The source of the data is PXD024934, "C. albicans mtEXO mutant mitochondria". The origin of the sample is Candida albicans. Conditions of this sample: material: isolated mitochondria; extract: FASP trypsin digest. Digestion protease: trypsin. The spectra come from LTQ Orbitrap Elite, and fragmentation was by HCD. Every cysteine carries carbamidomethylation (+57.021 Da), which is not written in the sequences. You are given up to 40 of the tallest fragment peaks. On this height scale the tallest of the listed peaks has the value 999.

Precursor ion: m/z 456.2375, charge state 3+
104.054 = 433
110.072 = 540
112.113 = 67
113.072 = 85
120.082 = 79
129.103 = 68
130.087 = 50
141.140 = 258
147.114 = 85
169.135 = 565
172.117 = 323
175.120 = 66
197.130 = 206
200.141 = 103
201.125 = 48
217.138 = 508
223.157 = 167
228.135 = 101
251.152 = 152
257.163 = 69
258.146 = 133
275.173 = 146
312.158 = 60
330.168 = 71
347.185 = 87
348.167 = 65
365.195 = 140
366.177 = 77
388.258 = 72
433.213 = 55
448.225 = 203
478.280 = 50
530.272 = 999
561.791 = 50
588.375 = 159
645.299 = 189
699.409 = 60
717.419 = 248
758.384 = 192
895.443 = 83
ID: MINLHIDPSNGR [secure]
Bonds covered: 6 of 11 | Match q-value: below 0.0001 | From protein: Fumarate reductase (OSM2, Q5AKX2) | Precursor neutral mass: 1365.691 Da
Peaks accounted for:
104.05: imm M
110.07: imm H
175.12: y_1
200.14: int IN-28
217.14: a_2
223.16: int LH-28
228.14: int IN
251.15: int LH
365.20: int NLH
366.18: int HID
448.23: y_8^2
478.28: int INLH
530.27: y_5
561.79: y_10^2
645.30: y_6
758.38: y_7
895.44: y_8